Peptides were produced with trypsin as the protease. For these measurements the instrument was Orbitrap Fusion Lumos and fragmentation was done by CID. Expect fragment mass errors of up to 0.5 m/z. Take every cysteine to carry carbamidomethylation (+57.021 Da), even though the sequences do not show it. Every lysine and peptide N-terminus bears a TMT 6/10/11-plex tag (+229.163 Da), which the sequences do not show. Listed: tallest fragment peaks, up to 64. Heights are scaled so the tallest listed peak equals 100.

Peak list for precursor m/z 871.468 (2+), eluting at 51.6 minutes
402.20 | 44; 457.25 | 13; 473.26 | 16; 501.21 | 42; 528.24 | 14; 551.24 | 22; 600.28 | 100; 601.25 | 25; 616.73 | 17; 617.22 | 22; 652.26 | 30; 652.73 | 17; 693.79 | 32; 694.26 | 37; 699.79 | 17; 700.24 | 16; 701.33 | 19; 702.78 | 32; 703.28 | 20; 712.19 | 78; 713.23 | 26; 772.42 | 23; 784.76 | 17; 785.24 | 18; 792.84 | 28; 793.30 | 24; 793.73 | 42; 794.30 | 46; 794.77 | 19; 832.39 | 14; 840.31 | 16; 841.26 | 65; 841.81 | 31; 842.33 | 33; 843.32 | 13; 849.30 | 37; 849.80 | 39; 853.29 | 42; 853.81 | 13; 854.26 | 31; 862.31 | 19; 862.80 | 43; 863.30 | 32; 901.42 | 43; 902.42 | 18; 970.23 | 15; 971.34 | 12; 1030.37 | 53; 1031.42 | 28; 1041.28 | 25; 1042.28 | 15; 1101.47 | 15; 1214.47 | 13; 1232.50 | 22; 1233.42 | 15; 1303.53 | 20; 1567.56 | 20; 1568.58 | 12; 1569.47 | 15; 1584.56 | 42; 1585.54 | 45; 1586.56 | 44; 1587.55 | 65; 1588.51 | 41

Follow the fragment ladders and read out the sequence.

Precursor m/z 871.468, charge 2+, neutral mass 1740.921 Da.

Beginning at water plus a proton (19.018), read the y ions from the C-terminus:
y? 712.19: +693.17 = residues not identified by this step
y? 841.26: +129.07 = E
y? 970.23: +128.97 = E
y? 1041.28: +71.05 = A
From the last y ion to the whole peptide (MH+): 700.65 = a gap that could be K(+229.16) + N, after taking off the terminal +229.16

b series, read from the N-terminus, beginning at a proton (1.007):
b2 701.33: +700.32 = a gap that could be K(+229.16) + N, after taking off the terminal +229.16
b3 772.42: +71.09 = A
b4 901.42: +129.00 = E
b5 1030.37: +128.95 = E
b6 1101.47: +71.10 = A
b7 1232.50: +131.03 = M
b8 1303.53: +71.03 = A
b10 1567.56: +264.03 = a gap that could be T + Y
Last b -> MH+ - H2O (whole peptide): 156.36 = R

These singly charged ions give only part of the sequence: <700.32>AEEAMA<264.03>R.

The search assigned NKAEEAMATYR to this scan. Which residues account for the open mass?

Gap 700.32 -> [TMT6plex]-NK[TMT6plex] (700.464)
Gap 264.03 -> TY (264.111)
Calculated mass 1740.923 Da; observed 1740.921 Da.

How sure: almost certain, 99%
Peak identities: y6 at 712.19, y7 at 841.26, y8 at 970.23, y9 at 1041.28, y10(2+) at 699.79, b2 at 701.33, b3 at 772.42, b4 at 901.42, b5 at 1030.37, b6 at 1101.47, b6(2+) at 551.24, b7 at 1232.50, b7(2+) at 616.73, b8 at 1303.53, b8(2+) at 652.26, b9(2+) at 702.78, b10 at 1567.56, b7-H2O at 1214.47, p-H2O(2+) at 862.31, p-NH3(2+) at 863.30, y6 M+1 at 713.23, b4 M+1 at 902.42, b5 M+1 at 1031.42, y9 M+1 at 1042.28, b7 M+1 at 1233.42, b10 M+1 at 1568.58